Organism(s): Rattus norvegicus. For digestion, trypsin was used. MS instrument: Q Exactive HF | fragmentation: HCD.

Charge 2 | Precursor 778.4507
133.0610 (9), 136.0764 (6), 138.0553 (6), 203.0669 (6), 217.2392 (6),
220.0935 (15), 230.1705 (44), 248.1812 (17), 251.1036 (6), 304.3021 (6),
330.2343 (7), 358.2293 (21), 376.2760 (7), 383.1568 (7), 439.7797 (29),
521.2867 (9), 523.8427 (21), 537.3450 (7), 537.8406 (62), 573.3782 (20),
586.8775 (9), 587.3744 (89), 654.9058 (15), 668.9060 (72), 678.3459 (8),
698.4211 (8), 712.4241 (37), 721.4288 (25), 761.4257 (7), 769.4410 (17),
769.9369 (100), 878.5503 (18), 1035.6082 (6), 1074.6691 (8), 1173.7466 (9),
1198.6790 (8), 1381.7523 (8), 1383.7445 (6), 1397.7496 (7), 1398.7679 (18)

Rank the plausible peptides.
[TMT6plex]-QYK[TMT6plex]PVVYSN
Confidence: very high, 99%
Other possibilities: none

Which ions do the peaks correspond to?
133.0610  y1
136.0764  Imm-Y
203.0669  y2-NH3
220.0935  y2
230.1705  cleaved tag
251.1036  internal YS
330.2343  a1
358.2293  b1
383.1568  y3
537.8406  b5^2+
587.3744  b6^2+
668.9060  b7^2+
678.3459  y6
712.4241  b8^2+
769.4410  p-H2O^2+
769.9369  p-NH3^2+
878.5503  b3
1035.6082  y7
1074.6691  b5
1173.7466  b6
1198.6790  y8

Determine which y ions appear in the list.
y1, y2, y3, y6, y7 and y8.

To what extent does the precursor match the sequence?
Compared with the calculated m/z (778.4479), the error amounts to +3.6 ppm.

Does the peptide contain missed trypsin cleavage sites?
None.

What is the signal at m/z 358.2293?
The m/z 358.2293 peak is b1, meaning the first residue (Q), charge 1+.